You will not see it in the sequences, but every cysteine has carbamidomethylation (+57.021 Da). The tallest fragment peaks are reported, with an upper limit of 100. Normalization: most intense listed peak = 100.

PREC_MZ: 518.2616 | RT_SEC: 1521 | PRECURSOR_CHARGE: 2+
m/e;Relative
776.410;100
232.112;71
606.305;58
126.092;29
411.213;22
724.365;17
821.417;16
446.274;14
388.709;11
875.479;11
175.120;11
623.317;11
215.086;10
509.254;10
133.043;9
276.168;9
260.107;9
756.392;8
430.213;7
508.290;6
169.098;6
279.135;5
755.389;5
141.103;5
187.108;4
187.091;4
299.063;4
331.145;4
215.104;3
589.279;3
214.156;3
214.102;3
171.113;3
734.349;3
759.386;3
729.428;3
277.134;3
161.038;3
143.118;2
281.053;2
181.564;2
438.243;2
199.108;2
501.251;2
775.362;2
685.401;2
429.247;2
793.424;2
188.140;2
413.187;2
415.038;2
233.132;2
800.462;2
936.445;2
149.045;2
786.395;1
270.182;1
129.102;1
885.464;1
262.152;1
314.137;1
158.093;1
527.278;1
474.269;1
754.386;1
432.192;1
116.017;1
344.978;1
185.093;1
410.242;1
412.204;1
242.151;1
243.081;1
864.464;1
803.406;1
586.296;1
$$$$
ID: VDPTDYK[Acetyl]R
P(correct): 99%
Calculated monoisotopic mass: 1034.5033 Da; Mass error: +5.2 ppm; Cleavages seen: 6 of 7; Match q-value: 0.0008; Observed mass: 1034.509 Da
Ions assigned: 175.12 = y1, 508.29 = y3, 623.32 = y4, 724.37 = y5, 821.42 = y6, 411.21 = y6(2+), 936.45 = y7, 215.10 = b2, 158.09 = y1-NH3, 803.41 = y6-H2O, 187.11 = a2, 509.25 = parent-H2O(2+), 126.09 = Imm-K(ac)-NH3, 143.12 = Imm-K(ac)

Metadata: The sample under study is from Saccharomyces cerevisiae. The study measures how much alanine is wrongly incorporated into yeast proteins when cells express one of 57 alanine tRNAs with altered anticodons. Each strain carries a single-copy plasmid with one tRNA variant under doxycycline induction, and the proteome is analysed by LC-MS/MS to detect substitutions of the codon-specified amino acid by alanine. Conditions of this sample: material: cells; medium: medium lacking leucine and uracil. Proteolysis was carried out with trypsin. Spectra were recorded on Orbitrap Eclipse using HCD fragmentation.